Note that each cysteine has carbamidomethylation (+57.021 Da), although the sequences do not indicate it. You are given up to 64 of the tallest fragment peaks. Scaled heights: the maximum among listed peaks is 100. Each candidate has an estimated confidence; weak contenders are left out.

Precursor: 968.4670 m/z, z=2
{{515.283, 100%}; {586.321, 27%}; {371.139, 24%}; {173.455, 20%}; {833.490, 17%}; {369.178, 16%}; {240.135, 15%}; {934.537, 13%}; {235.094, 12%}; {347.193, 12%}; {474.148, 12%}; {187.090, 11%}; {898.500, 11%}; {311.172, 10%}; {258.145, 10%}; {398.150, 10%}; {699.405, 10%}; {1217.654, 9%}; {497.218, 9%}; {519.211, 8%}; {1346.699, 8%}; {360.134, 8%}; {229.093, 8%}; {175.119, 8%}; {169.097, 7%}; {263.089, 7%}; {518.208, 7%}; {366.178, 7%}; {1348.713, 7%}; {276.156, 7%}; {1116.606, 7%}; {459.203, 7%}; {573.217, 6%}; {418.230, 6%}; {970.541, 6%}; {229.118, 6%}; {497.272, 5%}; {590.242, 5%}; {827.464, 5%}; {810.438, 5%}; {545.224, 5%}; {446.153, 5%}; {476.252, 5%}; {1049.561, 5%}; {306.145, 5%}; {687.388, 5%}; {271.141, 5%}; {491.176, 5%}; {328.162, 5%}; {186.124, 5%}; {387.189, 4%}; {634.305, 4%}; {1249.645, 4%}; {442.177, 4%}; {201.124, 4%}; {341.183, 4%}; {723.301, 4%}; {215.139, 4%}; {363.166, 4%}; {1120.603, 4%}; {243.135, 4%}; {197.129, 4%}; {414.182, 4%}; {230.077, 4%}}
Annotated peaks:
- y2, 276.156
- y3, 347.193
- y4, 418.230
- y5, 515.283
- y6, 586.321
- y7, 699.405
- y8, 827.464
- y9, 898.500
- y11, 1116.606
- y12, 1217.654
- y13, 1346.699
- b2, 263.089
- b5, 491.176
- b6, 590.242
- y2-H2O, 258.145
- y5-H2O, 497.272
- y8-NH3, 810.438
- b5-NH3, 474.148
- b6-NH3, 573.217
- a2, 235.094
- AP internal, 169.097
- VE-CO internal, 201.124
- GGN internal, 229.093
- VE internal, 229.118
- APA internal, 240.135
- GNV internal, 271.141
- APAA internal, 311.172
- GGNV internal, 328.162
- MGGN internal, 360.134
- PAAE internal, 369.178
Potential peptides: {"MMGGNVETFAAQLAPAAEK": "99%"}
Molecular formula: C83H134N22O27S2
Error: -1.8 ppm
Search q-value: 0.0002
Precursor neutral mass: 1934.919 Da
Order taken from the database: G3-N5, F9-A10, E18-K19

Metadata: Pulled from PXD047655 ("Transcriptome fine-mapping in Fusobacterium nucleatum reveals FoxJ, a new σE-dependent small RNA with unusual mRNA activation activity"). The sample was obtained from Fusobacterium nucleatum subsp. nucleatum ATCC 23726. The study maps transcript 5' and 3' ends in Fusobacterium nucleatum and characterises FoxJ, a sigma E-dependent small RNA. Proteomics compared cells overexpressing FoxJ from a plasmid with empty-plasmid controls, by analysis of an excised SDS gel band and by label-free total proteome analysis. Conditions of this sample: strain: ATCC 23726; material: cells; genome: NZ_CP028109.1. Peptides were generated by digestion with trypsin. Fragmentation was carried out by HCD, with Orbitrap Fusion as the instrument.